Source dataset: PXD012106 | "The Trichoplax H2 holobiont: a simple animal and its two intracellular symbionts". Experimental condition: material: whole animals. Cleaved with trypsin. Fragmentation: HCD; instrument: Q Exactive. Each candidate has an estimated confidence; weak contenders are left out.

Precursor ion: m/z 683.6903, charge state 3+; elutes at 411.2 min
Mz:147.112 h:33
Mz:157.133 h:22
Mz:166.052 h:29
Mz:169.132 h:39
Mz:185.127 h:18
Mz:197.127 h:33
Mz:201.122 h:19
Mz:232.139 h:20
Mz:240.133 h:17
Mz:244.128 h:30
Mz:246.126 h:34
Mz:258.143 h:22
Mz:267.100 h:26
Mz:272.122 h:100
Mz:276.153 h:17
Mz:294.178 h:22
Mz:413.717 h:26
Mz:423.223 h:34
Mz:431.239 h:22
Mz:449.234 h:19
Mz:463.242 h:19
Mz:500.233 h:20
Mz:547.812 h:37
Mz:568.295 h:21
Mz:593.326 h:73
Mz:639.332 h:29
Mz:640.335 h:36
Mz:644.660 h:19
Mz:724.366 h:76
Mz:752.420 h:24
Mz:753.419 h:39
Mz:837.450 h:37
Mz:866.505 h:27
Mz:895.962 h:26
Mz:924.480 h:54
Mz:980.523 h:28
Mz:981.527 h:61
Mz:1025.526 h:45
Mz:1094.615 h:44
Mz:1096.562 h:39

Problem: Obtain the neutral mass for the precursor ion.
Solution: With 1.00728 as the proton mass, (m/z − 1.00728) × 3 = 2048.049 Da.

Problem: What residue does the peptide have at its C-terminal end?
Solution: Residue: lysine (K).

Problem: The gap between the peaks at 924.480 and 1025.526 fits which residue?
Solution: Delta = 101.046; match: threonine (T) (residue mass 101.048).

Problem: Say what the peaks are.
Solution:
y1+ +K: 147.11
y2+ +E: 276.15
y3+ +F: 423.22
y5+ +GL: 593.33
y6+ +M: 724.37
y7+ +L: 837.45
y8+ +S: 924.48
y9+ +T: 1025.53
y10+ +A: 1096.56
b2+ +VP: 197.13
y2-H2O+: 258.14
a2+: 169.13
int AL-CO: 157.13
int AL: 185.13
int SL: 201.12

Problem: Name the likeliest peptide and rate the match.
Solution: VPADEKEALATSLMGLFEK
Confidence: almost certain

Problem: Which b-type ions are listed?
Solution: b2.

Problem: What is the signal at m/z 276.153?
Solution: For m/z 276.153, the assignment is y2+: the last 2 residues (EK), charge 1+.